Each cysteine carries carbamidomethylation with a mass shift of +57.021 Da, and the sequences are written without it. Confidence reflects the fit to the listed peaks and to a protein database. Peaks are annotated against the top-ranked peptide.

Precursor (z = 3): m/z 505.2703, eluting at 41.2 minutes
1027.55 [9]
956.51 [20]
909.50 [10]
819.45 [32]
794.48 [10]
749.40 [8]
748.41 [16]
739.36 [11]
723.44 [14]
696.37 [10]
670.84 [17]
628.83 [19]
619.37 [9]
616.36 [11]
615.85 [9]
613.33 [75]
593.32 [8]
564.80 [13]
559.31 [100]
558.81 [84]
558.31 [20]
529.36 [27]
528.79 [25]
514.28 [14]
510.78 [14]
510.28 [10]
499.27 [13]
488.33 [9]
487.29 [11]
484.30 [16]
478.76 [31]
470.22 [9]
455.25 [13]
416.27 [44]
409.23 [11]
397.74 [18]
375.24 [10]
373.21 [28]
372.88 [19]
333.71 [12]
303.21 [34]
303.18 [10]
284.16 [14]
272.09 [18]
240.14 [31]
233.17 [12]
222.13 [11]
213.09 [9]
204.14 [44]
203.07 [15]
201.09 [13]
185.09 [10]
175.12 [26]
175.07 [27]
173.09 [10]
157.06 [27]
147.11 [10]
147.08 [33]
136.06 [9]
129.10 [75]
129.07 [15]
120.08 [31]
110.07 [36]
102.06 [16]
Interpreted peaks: 175.12 y1 +R | 303.18 y3 +GA | 416.27 y4 +L | 333.71 y6^2 +HI | 723.44 y7 +G | 794.48 y8 +A | 397.74 y8^2 | 909.50 y9 +D | 455.25 y9^2 | 528.79 y10^2 +F | 593.32 y11^2 +E | 628.83 y12^2 +A | 240.14 b2-H2O | 102.06 a1 | 499.27 prec-H2O^3 | 110.07 H immonium | 120.08 F immonium
Ranking:
1. EKAEFDAGHILGAR	99%
Calculated mass: 1512.7685 Da
Precursor mass error: +13.6 ppm
Matched intensity: 25%
Cleavages seen: 10 of 13
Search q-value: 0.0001
Source protein: Rhodanese-like domain-containing protein (RAK27_06245, A0AAW9JP61)
Protein positions: 57-70
Species: Carnobacterium maltaromaticum
Neutral mass: 1512.789 Da
Stretches of unproven order: E1-K2, H9-I10, G12-A13

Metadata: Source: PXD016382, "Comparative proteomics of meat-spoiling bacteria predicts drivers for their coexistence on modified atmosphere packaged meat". Sample details: material: bacterial cells; medium: meat simulation medium; time: exponential growth phase. Proteins were digested with trypsin. MS instrument: Q Exactive HF-X | fragmentation: HCD.